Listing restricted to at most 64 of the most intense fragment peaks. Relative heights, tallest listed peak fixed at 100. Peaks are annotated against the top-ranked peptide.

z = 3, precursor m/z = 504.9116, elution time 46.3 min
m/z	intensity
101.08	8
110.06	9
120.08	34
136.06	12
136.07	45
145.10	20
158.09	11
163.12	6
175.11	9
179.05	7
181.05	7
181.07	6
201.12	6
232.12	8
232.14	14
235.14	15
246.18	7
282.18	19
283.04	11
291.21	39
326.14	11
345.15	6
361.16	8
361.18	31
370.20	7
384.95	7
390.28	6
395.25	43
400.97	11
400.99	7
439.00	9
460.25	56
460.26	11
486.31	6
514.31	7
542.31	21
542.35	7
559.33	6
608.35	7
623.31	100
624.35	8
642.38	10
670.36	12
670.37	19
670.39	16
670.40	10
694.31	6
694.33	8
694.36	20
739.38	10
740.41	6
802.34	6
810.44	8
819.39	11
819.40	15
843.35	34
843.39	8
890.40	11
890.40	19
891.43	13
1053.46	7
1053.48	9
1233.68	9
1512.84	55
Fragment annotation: 232.14 -> y2 +GR, 361.18 -> y3 +E, 460.25 -> y4 +V, 623.31 -> y5 +Y, 694.36 -> y6 +A, 843.35 -> y7 +C[Methylthio], 395.25 -> b2 +[iTRAQ4plex]-HI, 542.31 -> b3 +F, 670.39 -> b4 +Q, 819.39 -> b5 +C[Methylthio], 890.40 -> b6 +A, 1053.48 -> b7 +Y, 802.34 -> b5-NH3, 136.07 -> imm(Y)
Proposed peptides:
  [iTRAQ4plex]-HIFQC[Methylthio]AYVEGR (very strong)
Chemical formula: C64[13C]3H101N18[15N]O17S2
Calculated monoisotopic mass: 1511.7135 Da
Error: -0.4 ppm
Matched intensity: 43%
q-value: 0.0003
Measured neutral mass: 1511.713 Da
Order not fixed by the main ion series: H1-I2, G10-R11

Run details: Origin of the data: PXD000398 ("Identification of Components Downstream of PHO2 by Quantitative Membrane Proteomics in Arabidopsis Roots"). This one is from Arabidopsis thaliana. Sample conditions: material: root; fraction: SCX fraction 48. Protein digestion was performed with trypsin. Instrument = TripleTOF 5600.